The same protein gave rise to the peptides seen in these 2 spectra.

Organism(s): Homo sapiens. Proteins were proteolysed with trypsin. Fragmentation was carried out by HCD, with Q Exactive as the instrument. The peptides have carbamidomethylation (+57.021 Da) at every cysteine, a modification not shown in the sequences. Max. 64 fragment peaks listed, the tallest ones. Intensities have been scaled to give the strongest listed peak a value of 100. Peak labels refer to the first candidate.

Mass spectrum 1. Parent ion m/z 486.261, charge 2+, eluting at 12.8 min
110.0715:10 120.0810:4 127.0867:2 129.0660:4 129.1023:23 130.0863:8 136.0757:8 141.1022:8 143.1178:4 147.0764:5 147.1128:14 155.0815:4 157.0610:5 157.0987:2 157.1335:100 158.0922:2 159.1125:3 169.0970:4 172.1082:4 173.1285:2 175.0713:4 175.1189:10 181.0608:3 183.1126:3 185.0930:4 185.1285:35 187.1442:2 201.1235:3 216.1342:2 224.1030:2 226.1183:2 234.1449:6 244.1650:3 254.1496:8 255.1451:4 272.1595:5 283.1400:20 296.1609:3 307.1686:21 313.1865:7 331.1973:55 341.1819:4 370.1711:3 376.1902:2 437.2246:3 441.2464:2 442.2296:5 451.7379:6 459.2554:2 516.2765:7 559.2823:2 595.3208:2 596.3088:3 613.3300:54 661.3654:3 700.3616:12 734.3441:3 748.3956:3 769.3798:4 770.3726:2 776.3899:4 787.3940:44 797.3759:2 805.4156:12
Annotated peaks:
* 147.1128 = y1 +K
* 234.1449 = y2 +S
* 331.1973 = y3 +P
* 459.2554 = y4 +Q
* 516.2765 = y5 +G
* 613.3300 = y6 +P
* 307.1686 = y6²⁺
* 700.3616 = y7 +S
* 787.3940 = y8 +S
* 185.1285 = b2 +AL
* 272.1595 = b3 +S
* 129.1023 = y1-H2O
* 130.0863 = y1-NH3
* 216.1342 = y2-H2O
* 313.1865 = y3-H2O
* 441.2464 = y4-H2O
* 442.2296 = y4-NH3
* 595.3208 = y6-H2O
* 596.3088 = y6-NH3
* 769.3798 = y8-H2O
* 770.3726 = y8-NH3
* 254.1496 = b3-H2O
* 341.1819 = b4-H2O
* 157.1335 = a2
* 244.1650 = a3
* 127.0867 = int PG-CO
* 147.0764 = int SS-CO
* 155.0815 = int PG
* 157.0610 = int SS-H2O
* 157.0987 = int SP-CO
* 173.1285 = int LS-CO
* 175.0713 = int SS
* 183.1126 = int LS-H2O
* 185.0930 = int SP
* 201.1235 = int LS
* 226.1183 = int QP
* 283.1400 = int PGQ
* 370.1711 = int SPGQ
Peptide candidates:
- ALSSPGQPSK (99%)

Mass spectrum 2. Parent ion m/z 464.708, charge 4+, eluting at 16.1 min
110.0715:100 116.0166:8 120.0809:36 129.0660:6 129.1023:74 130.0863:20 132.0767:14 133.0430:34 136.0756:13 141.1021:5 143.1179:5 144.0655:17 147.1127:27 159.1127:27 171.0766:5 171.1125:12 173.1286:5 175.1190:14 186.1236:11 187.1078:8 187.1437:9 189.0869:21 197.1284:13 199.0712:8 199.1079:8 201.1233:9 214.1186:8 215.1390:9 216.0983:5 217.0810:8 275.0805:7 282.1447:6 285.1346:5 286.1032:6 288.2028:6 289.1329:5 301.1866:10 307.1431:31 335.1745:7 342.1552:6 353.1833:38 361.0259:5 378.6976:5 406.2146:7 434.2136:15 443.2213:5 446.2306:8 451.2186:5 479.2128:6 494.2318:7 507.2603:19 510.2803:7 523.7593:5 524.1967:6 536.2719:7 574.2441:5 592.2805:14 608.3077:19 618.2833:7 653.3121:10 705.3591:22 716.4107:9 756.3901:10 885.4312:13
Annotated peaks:
* 147.1127 = y1 +K
* 307.1431 = y2 +C
* 406.2146 = y3 +V
* 507.2603 = y4 +T
* 608.3077 = y5 +T
* 705.3591 = y6 +P
* 353.1833 = y6²⁺
* 523.7593 = y9²⁺ +GFH
* 275.0805 = b2 +NC
* 129.1023 = y1-H2O
* 130.0863 = y1-NH3
* 289.1329 = y2-H2O
* 342.1552 = int HGF
* 479.2128 = int FHHG
* 110.0715 = immonium H
* 120.0809 = immonium F
* 133.0430 = immonium C(cam)
Peptide candidates:
- NCNFHHGFHPTTVCK (99%)

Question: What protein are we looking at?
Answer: Mothers against decapentaplegic homolog 5 (SMAD5, Q99717).

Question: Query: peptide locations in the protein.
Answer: ALSSPGQPSK (55-64), NCNFHHGFHPTTVCK (359-373).

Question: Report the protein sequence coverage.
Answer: 5% (25 of 465 residues).